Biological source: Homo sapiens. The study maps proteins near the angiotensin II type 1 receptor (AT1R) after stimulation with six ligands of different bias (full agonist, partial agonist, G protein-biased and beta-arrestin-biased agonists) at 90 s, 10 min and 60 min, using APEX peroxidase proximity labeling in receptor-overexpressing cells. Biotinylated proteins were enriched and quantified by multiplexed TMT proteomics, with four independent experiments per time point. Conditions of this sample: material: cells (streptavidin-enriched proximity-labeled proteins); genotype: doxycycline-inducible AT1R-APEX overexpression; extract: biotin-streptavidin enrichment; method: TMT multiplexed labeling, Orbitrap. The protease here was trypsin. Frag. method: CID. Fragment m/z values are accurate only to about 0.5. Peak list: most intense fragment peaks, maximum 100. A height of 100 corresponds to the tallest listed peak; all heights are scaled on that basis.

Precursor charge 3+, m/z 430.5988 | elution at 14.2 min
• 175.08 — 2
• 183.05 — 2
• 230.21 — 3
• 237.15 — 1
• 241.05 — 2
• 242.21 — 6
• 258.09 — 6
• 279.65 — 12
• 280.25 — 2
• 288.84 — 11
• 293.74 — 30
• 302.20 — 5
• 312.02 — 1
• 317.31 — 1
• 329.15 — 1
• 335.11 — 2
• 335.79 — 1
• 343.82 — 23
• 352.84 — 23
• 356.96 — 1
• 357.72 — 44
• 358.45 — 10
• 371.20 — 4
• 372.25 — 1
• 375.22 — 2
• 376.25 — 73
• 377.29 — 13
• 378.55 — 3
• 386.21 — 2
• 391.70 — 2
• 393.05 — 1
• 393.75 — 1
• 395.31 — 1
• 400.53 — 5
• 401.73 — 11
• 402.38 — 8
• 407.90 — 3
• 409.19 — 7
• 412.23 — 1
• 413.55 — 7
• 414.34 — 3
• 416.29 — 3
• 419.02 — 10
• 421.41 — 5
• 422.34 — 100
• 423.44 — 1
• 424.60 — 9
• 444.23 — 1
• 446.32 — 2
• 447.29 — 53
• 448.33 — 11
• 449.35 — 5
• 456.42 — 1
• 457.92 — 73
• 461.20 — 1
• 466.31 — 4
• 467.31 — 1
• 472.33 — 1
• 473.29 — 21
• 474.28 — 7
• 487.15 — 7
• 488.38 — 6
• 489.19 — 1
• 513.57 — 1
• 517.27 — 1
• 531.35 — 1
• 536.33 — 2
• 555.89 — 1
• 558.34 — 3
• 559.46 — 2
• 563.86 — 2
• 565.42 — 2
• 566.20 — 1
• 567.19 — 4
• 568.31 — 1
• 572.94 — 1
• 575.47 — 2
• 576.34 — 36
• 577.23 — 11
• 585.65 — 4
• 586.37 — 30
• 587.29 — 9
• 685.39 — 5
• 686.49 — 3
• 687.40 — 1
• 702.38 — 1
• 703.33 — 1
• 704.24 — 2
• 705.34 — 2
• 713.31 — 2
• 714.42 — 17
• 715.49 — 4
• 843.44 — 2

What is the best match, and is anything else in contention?
#1 [TMT6plex]-GSVLQEAK[TMT6plex] | very strong

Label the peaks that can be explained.
288.84 y3++
293.74 b4++
343.82 y4-H2O++
352.84 y4++
357.72 b5++
376.25 y1
377.29 y1 13C
409.19 y5++
422.34 b6++
424.60 parent-H2O+++
447.29 y2
448.33 y2 13C
457.92 b7++
473.29 b3
474.28 b3 13C
576.34 y3
577.23 y3 13C
586.37 b4
587.29 b4 13C
714.42 b5
715.49 b5 13C

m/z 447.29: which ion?
What appears at m/z 447.29 is y2, namely the last 2 residues (AK), charge 1+.

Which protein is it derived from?
Isoform 1 of Scavenger receptor class B member 1 (SCARB1, Q8WTV0-2), residues 501 to 508; the same sequence is also encoded elsewhere (other genes: 2).

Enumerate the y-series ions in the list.
y1, y2, y3, y4 and y5.